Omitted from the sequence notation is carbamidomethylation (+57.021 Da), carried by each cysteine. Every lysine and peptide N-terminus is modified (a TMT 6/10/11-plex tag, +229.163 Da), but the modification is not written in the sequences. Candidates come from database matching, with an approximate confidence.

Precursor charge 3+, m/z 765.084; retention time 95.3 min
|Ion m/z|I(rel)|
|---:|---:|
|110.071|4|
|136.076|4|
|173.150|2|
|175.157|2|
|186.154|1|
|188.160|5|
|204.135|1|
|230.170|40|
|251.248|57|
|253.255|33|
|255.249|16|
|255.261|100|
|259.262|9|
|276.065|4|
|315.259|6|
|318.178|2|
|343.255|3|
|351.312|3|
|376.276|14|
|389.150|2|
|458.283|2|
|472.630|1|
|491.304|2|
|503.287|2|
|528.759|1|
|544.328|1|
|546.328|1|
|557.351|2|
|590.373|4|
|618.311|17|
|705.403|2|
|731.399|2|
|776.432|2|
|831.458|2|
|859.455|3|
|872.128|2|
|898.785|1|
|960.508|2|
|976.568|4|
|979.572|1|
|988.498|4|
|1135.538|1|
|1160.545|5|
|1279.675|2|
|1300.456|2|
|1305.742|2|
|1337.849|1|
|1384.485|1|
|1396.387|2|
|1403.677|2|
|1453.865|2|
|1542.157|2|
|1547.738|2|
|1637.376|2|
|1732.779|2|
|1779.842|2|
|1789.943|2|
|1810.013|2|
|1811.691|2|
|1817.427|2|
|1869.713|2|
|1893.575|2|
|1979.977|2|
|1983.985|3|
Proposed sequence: ICDIQEGDKADVDK
Match probability: 0.99
Formula: C89[13C]12H168N21[15N]3O33S; Cleavages seen: 12 of 13; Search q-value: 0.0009; Protein match: aldehyde dehydrogenase (NAD(+)) (MGAL_10B092380A, A0A8B6DRQ8); Position in protein: 44-57; Measured neutral mass: 2292.230 Da; Order taken from the database: G7-D8
Annotated peaks:
ion	m/z
tag ion	230.170
a1	315.259
b1	343.255
y1	376.276
y2	491.304
b2	503.287
y3	590.373
b3	618.311
y4	705.403
b4	731.399
y5	776.432
a5	831.458
b5	859.455
a6	960.508
b6	988.498
b8	1160.545
y8	1305.742

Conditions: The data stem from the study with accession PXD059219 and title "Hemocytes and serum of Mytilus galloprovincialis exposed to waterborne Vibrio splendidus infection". The analysed material came from Mytilus galloprovincialis. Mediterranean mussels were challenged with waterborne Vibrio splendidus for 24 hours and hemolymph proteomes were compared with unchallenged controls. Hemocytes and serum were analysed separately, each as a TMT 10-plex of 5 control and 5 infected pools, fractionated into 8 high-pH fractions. Experimental condition: run type: fraction series; material: hemocytes; tmt mix: 5 control and 5 Vibrio splendidus infected pools; fraction: high pH fraction 4. Proteins were digested with trypsin. The instrument in this experiment was LTQ Orbitrap Elite.